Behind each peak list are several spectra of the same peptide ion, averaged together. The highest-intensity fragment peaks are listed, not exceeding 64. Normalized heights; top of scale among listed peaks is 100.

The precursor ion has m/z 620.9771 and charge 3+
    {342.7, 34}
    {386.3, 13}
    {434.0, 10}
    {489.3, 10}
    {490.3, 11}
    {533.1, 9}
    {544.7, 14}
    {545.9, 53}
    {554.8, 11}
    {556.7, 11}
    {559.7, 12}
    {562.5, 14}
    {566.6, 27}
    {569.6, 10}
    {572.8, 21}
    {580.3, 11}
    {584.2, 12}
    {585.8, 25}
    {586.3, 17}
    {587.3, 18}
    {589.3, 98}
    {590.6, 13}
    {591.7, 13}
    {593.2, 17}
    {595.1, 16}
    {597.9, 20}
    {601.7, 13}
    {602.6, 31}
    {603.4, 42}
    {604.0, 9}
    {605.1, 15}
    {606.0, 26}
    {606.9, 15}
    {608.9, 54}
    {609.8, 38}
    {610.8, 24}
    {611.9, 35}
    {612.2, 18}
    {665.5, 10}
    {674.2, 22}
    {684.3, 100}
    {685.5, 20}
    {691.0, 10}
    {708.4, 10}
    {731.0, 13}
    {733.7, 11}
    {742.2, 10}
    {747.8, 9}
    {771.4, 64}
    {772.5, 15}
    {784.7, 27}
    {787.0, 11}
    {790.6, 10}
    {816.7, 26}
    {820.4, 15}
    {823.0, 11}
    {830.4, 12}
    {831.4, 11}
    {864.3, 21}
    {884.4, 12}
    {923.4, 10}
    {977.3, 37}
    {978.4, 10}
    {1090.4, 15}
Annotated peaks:
| m/z | ion |
|---|---|
| 490.3 | y4 |
| 587.3 | y5 |
| 684.3 | y6 |
| 342.7 | y6++ |
| 771.4 | y7 |
| 386.3 | y7++ |
| 884.4 | y8 |
| 864.3 | b6 |
| 977.3 | b7 |
| 489.3 | b7++ |
| 1090.4 | b8 |
| 545.9 | b8++ |
| 589.3 | b9++ |
| 772.5 | y7 M+1 |
| 978.4 | b7 M+1 |
Assignment: FQDFYYILSPPSVER [highly likely]
Mods: none | Matched intensity: 38% | Bond coverage: 6 of 14 | Taxon: Schizosaccharomyces pombe

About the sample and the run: The sample originates from Schizosaccharomyces pombe. Which fragmentation method? CID. Low-resolution MS/MS; allow 0.5 m/z on fragment masses.